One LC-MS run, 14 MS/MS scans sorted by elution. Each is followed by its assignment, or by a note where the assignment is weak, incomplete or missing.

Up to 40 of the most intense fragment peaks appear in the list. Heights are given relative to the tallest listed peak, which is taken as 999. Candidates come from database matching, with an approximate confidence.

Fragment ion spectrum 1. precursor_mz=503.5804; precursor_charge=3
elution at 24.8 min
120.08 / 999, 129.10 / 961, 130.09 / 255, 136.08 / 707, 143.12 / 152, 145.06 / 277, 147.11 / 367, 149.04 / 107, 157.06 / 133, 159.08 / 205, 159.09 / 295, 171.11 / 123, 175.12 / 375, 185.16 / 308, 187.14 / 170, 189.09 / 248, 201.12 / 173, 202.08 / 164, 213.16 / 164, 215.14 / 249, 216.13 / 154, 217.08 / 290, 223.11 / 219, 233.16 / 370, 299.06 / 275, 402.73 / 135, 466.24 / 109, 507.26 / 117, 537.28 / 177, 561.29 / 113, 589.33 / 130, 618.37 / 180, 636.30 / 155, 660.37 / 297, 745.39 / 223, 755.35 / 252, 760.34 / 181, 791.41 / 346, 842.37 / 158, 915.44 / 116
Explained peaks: 147.11 = y1 +K; 507.26 = y4 +NM[Oxidation]V; 636.30 = y5 +E; 145.06 = b2 +SG; 202.08 = b3 +G; 760.34 = b8; 129.10 = y1-H2O; 130.09 = y1-NH3; 915.44 = y8-CH4SO
Best candidate: SGGLSKDDIENM[Oxidation]VK (prob. 0.90)
Modifications: oxidation on M12; Organism: Mus musculus; Observed mass: 1507.719 Da

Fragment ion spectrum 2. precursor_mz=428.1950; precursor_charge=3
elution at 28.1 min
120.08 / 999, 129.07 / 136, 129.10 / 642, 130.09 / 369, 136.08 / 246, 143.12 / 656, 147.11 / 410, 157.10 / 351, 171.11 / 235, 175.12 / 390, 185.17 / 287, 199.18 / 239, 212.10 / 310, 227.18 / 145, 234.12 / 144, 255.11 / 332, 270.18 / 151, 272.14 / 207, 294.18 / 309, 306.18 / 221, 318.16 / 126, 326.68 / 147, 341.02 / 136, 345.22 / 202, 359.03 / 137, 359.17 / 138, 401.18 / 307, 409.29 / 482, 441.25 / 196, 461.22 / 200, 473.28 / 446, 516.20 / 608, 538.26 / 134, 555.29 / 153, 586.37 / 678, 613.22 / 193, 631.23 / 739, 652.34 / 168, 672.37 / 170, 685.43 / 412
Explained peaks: 147.11 = y1 +K; 294.18 = y2 +F; 441.25 = y3 +F; 555.29 = y4 +N; 652.34 = y5 +P; 326.68 = y5++; 272.14 = b2 +DR; 401.18 = b3 +E; 516.20 = b4 +D; 631.23 = b5 +D; 129.10 = y1-H2O; 130.09 = y1-NH3; 538.26 = y4-NH3; 318.16 = y5-NH3++; 255.11 = b2-NH3; 613.22 = b5-H2O; 212.10 = int(PN); 359.17 = int(PNF); 120.08 = immonium F
Best candidate: DREDDPNFFK (prob. 0.99)
Modifications: none; Organism: Mus musculus; Observed mass: 1281.563 Da

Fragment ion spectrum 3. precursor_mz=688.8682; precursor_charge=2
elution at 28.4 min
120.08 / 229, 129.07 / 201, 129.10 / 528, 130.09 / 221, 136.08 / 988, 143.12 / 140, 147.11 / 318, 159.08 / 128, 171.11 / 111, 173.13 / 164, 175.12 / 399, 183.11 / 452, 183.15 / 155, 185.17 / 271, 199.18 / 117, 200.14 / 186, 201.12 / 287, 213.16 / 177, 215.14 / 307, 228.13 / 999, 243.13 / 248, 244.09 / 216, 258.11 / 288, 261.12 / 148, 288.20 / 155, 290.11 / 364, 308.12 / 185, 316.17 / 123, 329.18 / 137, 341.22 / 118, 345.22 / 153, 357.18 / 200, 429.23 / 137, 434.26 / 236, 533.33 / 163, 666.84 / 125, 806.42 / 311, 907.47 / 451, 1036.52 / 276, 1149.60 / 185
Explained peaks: 147.11 = y1 +K; 434.26 = y4 +STV; 533.33 = y5 +V; 806.42 = y8 +GTD; 907.47 = y9 +T; 1036.52 = y10 +E; 1149.60 = y11 +L; 129.07 = b2 +GA; 228.13 = b3 +V; 341.22 = b4 +L; 129.10 = y1-H2O; 130.09 = y1-NH3; 200.14 = a3
Best candidate: GAVLETGTDVSTVK (prob. 0.99)
Modifications: none; Organism: Mus musculus; Observed mass: 1375.722 Da

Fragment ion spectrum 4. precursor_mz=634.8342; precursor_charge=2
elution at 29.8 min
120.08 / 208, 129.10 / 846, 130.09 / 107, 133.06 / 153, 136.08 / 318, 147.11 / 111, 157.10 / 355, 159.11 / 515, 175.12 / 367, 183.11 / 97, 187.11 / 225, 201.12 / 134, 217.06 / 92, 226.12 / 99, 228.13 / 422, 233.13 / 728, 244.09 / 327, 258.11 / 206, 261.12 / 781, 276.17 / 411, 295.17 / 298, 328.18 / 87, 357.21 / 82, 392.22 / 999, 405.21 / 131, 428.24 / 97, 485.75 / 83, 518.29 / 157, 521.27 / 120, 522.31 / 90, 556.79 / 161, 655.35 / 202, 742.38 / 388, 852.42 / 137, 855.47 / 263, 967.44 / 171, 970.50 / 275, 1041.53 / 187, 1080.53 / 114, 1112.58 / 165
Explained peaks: 175.12 = y1 +R; 276.17 = y2 +T; 405.21 = y3 +E; 518.29 = y4 +I; 655.35 = y5 +H; 742.38 = y6 +S; 855.47 = y7 +L; 970.50 = y8 +D; 485.75 = y8++; 1041.53 = y9 +A; 521.27 = y9++; 1112.58 = y10 +A; 556.79 = y10++; 157.10 = b2 +GV; 228.13 = b3 +A; 129.10 = a2; 183.11 = int(LS-H2O); 201.12 = int(LS); 258.11 = int(AAD)
Best candidate: GVAADLSHIETR (prob. 0.99)
Modifications: none; Organism: Mus musculus; Observed mass: 1267.654 Da

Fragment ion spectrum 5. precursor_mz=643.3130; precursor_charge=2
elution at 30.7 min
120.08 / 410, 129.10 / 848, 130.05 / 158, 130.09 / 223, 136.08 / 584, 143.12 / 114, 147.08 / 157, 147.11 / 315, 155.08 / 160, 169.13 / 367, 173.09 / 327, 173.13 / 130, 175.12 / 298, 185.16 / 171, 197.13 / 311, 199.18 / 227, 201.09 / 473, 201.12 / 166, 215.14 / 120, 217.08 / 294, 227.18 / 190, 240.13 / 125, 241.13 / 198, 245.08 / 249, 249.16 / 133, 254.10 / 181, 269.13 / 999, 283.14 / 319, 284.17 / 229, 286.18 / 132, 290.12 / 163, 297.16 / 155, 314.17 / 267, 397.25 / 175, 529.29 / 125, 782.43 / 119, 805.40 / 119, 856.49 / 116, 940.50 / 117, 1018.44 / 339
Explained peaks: 147.11 = y1 +K; 782.43 = y6; 940.50 = y8 +SA; 245.08 = b2 +DE; 129.10 = y1-H2O; 130.09 = y1-NH3; 217.08 = a2
Best candidate: DETSAAQWLHK (prob. 0.80)
Observed mass: 1284.611 Da

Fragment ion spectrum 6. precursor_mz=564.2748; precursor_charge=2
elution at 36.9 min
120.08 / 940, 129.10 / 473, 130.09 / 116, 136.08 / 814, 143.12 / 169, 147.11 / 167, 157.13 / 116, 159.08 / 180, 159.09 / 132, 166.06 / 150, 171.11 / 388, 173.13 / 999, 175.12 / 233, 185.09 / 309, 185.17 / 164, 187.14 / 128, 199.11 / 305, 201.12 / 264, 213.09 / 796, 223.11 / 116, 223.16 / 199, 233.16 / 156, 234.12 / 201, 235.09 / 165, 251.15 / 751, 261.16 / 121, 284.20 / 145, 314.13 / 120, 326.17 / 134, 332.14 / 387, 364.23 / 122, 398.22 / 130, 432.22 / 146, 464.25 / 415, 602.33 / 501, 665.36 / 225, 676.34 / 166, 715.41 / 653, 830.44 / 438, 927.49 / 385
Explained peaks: 235.09 = y2 +TD; 332.14 = y3 +P; 251.15 = b2 +IH; 364.23 = b3 +I; 665.36 = b6 +SDV; 314.13 = y3-H2O; 223.16 = a2
Best candidate: IHISDVMPTD (prob. 0.99)
Modifications: none; Organism: Mus musculus; Observed mass: 1126.535 Da

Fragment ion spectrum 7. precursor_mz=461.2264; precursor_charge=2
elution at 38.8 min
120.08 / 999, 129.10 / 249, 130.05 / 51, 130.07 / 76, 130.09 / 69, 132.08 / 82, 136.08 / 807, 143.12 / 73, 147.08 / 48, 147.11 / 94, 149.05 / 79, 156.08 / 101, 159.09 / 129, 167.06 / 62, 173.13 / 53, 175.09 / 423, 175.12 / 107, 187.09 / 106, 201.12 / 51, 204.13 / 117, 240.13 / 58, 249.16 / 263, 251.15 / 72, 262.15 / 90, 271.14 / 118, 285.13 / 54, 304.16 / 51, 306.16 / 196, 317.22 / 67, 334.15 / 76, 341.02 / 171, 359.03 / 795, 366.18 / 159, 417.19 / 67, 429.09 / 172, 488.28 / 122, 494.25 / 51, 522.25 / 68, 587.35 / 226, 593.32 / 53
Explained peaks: -
Best candidate: unassigned
Observed mass: 920.438 Da

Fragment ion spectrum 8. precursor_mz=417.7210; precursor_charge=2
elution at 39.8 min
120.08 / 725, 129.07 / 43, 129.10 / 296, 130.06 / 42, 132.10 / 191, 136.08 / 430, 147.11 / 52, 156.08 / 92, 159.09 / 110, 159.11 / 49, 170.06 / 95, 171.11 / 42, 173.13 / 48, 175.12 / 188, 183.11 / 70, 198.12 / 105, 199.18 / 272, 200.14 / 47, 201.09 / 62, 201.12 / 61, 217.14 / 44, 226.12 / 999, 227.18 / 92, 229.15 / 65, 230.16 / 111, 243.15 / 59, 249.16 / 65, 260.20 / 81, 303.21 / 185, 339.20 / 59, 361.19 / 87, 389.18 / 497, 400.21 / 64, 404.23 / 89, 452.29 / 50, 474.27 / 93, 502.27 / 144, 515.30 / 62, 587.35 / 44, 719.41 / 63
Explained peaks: -
Best candidate: unknown
Observed mass: 833.427 Da

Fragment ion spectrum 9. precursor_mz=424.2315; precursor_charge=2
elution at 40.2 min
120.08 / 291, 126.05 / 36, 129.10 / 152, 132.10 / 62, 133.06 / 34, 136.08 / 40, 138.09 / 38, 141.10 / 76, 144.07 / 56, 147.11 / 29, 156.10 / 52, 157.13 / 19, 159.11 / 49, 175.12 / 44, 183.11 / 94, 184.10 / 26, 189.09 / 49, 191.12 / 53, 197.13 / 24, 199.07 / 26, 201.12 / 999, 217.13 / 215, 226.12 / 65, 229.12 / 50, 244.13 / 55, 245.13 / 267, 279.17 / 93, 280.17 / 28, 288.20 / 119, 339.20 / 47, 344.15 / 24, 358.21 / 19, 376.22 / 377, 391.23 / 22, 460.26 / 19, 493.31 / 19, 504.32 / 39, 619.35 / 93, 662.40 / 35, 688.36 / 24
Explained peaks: 132.10 = y1 +L; 279.17 = y2 +F; 376.22 = y3 +P; 504.32 = y4 +K; 619.35 = y5 +D; 229.12 = b2 +DL; 344.15 = b3 +D; 358.21 = y3-H2O; 201.12 = a2; 217.13 = int(PF-CO); 244.13 = int(DK); 245.13 = int(PF); 120.08 = immonium F
Best candidate: DLDKPFL (prob. 0.95)
Modifications: none; Organism: Mus musculus; Observed mass: 846.448 Da

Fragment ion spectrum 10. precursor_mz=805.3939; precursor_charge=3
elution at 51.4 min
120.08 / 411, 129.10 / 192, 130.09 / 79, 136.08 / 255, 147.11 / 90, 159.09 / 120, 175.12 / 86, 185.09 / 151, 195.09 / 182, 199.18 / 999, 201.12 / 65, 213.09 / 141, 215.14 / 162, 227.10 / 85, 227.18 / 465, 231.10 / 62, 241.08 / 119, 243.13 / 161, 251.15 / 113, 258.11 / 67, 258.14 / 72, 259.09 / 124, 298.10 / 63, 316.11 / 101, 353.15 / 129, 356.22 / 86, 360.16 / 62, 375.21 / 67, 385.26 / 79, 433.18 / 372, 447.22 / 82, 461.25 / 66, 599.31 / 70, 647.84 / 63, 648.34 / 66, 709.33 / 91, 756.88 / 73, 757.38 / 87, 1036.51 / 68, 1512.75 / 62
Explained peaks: 433.18 = y4; 709.33 = y6 +YL; 461.25 = y8++ +VI; 1036.51 = y9 +D; 1512.75 = y13; 756.88 = y13++; 227.18 = b2 +IL; 356.22 = b3 +E; 199.18 = a2; 185.09 = int(SP); 195.09 = int(HG); 215.14 = int(LE-CO); 227.10 = int(PE); 231.10 = int(EE-CO); 241.08 = int(EE-H2O); 243.13 = int(LE); 251.15 = int(HI); 259.09 = int(EE); 298.10 = int(EEG-H2O); 316.11 = int(EEG); 136.08 = immonium Y; 757.38 = y13++ 13C
Best candidate: ILEEGMAASPEHIDVIYLHGYG (prob. 0.90)
Modifications: none; Organism: Mus musculus; Observed mass: 2413.160 Da

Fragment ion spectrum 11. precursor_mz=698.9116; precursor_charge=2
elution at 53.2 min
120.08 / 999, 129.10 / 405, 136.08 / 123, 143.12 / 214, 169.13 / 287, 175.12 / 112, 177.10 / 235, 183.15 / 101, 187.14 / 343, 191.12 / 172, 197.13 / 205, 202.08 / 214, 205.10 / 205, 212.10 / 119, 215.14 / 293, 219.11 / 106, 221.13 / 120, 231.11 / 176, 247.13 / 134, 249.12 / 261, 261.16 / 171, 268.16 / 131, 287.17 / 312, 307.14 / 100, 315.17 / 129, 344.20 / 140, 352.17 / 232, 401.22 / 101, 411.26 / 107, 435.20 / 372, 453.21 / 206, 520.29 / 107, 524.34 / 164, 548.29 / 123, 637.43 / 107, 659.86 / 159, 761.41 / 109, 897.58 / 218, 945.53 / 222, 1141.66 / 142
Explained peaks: 175.12 = y1 +R; 761.41 = y7; 945.53 = y9 +AL; 1141.66 = y11 +PV; 129.10 = a2
Best candidate: VGVPVALDLITSGR (prob. 0.75)
Observed mass: 1395.809 Da

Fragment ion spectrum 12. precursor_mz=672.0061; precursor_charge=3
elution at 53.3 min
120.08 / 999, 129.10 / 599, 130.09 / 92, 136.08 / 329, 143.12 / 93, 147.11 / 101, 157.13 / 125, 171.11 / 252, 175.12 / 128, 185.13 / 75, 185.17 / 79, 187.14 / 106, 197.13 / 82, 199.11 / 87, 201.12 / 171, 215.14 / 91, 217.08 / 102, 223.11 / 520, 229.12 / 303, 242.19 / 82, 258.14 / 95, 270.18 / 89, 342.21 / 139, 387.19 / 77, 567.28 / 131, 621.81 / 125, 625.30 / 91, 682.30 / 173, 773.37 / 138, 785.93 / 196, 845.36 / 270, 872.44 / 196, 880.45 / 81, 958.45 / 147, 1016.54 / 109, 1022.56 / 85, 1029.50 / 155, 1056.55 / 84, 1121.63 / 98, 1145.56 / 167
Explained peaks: 147.11 = y1 +K; 567.28 = y4 +YQE; 682.30 = y5 +D; 845.36 = y6 +Y; 958.45 = y7 +L; 1029.50 = y8 +A; 773.37 = b7; 387.19 = b7++; 872.44 = b8 +V; 1056.55 = b10 +LA; 129.10 = y1-H2O; 130.09 = y1-NH3; 258.14 = y2-H2O; 217.08 = a2; 136.08 = immonium Y
Best candidate: DETGKELVLALYDYQEK (prob. 0.98)
Modifications: none; Organism: Mus musculus; Observed mass: 2012.996 Da

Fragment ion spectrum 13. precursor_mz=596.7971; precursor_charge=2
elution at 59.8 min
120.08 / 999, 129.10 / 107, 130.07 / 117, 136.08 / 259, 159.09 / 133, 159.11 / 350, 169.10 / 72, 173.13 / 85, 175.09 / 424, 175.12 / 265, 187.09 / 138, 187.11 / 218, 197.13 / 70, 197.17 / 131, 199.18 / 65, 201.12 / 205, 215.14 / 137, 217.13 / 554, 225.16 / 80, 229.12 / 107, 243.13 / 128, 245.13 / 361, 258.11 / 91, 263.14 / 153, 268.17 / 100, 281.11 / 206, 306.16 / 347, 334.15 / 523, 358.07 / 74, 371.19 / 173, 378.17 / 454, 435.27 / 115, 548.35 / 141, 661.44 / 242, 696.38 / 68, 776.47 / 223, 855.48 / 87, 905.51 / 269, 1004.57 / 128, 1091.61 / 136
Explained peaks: 281.11 = y2 +FD; 378.17 = y3 +P; 243.13 = b2 +IE; 371.19 = b3 +Q; 215.14 = a2; 120.08 = immonium F
Best candidate: IEQLSPFPFD (prob. 0.25) / LEQISPFPFD (prob. 0.25)
Observed mass: 1191.580 Da

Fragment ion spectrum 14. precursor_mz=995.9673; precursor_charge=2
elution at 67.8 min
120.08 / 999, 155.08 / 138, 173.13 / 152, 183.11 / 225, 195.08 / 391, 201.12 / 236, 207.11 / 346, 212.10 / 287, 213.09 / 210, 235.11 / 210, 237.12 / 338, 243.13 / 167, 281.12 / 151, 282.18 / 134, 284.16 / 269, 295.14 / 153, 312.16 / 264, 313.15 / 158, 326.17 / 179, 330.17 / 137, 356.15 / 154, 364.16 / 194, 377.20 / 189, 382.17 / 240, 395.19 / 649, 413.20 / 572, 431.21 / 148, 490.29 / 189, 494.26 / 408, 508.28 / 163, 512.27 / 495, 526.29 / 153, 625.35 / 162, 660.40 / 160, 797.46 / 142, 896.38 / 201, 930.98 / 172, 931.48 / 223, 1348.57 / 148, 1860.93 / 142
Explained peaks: 237.12 = y2 +FA; 1348.57 = y13; 330.17 = b3 +ETV; 431.21 = b4 +T; 213.09 = b2-H2O; 312.16 = b3-H2O; 413.20 = b4-H2O; 512.27 = b5-H2O; 625.35 = b6-H2O; 313.15 = int(PGAS); 382.17 = int(SFF); 120.08 = immonium F
Best candidate: ETVTVLPGASFFSSDESFA (prob. 0.90)
Modifications: none; Organism: Mus musculus; Observed mass: 1989.920 Da

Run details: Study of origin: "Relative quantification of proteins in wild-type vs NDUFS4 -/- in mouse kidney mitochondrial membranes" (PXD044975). The material is from Mus musculus. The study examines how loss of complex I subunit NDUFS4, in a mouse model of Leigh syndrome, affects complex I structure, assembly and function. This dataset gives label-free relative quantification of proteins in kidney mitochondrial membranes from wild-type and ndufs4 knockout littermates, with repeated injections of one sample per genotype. Protein digestion was performed with trypsin. Acquisition details: instrument Q Exactive HF, fragmentation HCD.